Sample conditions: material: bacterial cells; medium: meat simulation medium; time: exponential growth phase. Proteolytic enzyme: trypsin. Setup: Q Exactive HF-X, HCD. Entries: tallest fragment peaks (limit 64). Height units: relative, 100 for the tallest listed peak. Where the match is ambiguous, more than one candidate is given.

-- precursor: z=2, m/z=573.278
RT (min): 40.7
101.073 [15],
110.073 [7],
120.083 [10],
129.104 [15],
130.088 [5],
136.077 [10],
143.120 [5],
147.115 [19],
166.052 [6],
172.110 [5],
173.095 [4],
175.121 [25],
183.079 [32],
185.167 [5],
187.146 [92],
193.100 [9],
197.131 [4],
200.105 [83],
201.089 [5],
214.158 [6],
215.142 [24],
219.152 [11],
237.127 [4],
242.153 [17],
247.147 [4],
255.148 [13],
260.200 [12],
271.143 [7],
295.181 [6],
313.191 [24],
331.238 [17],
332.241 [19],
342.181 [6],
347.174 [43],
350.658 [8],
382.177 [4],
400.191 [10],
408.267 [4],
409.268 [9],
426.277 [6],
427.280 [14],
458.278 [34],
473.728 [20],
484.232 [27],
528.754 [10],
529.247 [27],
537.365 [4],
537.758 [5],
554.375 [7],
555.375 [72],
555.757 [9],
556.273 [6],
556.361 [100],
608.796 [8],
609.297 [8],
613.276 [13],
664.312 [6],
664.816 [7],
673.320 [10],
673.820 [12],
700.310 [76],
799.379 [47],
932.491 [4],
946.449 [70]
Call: AQFVSEHGDR, 99%
Matched intensity: 46%
Measured neutral mass: 1144.541 Da
Residues whose order the peaks leave open: G8-D9
Explained peaks:
101.073 [15] <imm. Q>,
110.073 [7] <imm. H>,
120.083 [10] <imm. F>,
129.104 [15] <?>,
130.088 [5] <?>,
136.077 [10] <?>,
143.120 [5] <?>,
147.115 [19] <?>,
166.052 [6] <?>,
172.110 [5] <a2>,
173.095 [4] <?>,
175.121 [25] <y1>,
183.079 [32] <b2-NH3>,
185.167 [5] <?>,
187.146 [92] <?>,
193.100 [9] <?>,
197.131 [4] <?>,
200.105 [83] <b2>,
201.089 [5] <?>,
214.158 [6] <?>,
215.142 [24] <?>,
219.152 [11] <int(FV-CO)>,
237.127 [4] <?>,
242.153 [17] <?>,
247.147 [4] <int(FV)>,
255.148 [13] <?>,
260.200 [12] <?>,
271.143 [7] <?>,
295.181 [6] <?>,
313.191 [24] <?>,
331.238 [17] <?>,
332.241 [19] <?>,
342.181 [6] <?>,
347.174 [43] <b3>,
350.658 [8] <y6²⁺>,
382.177 [4] <?>,
400.191 [10] <b7²⁺>,
408.267 [4] <?>,
409.268 [9] <?>,
426.277 [6] <?>,
427.280 [14] <?>,
458.278 [34] <?>,
473.728 [20] <y8²⁺>,
484.232 [27] <y4>,
528.754 [10] <y9-H2O²⁺>,
529.247 [27] <y9-NH3²⁺>,
537.365 [4] <?>,
537.758 [5] <y9²⁺>,
554.375 [7] <?>,
555.375 [72] <?>,
555.757 [9] <?>,
556.273 [6] <?>,
556.361 [100] <?>,
608.796 [8] <?>,
609.297 [8] <?>,
613.276 [13] <y5>,
664.312 [6] <?>,
664.816 [7] <?>,
673.320 [10] <?>,
673.820 [12] <?>,
700.310 [76] <y6>,
799.379 [47] <b7>,
932.491 [4] <?>,
946.449 [70] <y8>